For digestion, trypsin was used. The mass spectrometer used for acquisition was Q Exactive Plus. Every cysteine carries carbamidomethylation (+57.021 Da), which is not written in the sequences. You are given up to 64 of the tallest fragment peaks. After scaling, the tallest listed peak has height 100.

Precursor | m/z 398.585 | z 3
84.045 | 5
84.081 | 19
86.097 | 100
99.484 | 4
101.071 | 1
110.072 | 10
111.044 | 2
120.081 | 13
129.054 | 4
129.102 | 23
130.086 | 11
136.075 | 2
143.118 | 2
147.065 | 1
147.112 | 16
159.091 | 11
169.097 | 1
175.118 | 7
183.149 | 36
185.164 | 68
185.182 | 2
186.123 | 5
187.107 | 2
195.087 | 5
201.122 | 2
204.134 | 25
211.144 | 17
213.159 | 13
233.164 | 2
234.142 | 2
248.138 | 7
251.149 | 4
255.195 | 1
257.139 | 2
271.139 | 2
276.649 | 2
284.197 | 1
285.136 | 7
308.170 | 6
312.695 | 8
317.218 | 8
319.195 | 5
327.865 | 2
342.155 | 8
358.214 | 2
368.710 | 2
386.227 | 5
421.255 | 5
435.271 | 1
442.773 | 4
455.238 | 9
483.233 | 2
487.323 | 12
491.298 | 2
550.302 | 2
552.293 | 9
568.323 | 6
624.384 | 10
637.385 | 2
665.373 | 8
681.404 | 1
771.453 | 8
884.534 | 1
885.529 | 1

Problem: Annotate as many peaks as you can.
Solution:
y1+: 147.11
y2+: 204.13
y3+: 317.22
y5+: 487.32
y6+: 624.38
y6++: 312.70
y7+: 771.45
y7++: 386.23
y8+: 884.53
y8++: 442.77
y9++: 491.30
y9+++: 327.87
b2+: 213.16
y1-H2O+: 129.10
y1-NH3+: 130.09
y2-H2O+: 186.12
y2-NH3+: 187.11
a2+: 185.16
int PL-CO: 183.15
int HG: 195.09
int PL: 211.14
int FH-CO: 257.14
int GII: 284.20
int FH: 285.14
int HGI: 308.17
int FHG: 342.16
int PLF: 358.21
int HGII: 421.26
int LFHG: 455.24
int PLFHG: 552.29
int PLFHGI: 665.37
immonium K-NH3: 84.08
immonium L/I: 86.10
immonium H: 110.07
immonium F: 120.08

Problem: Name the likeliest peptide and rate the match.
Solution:
1) LVPLFHGIIGK (0.99)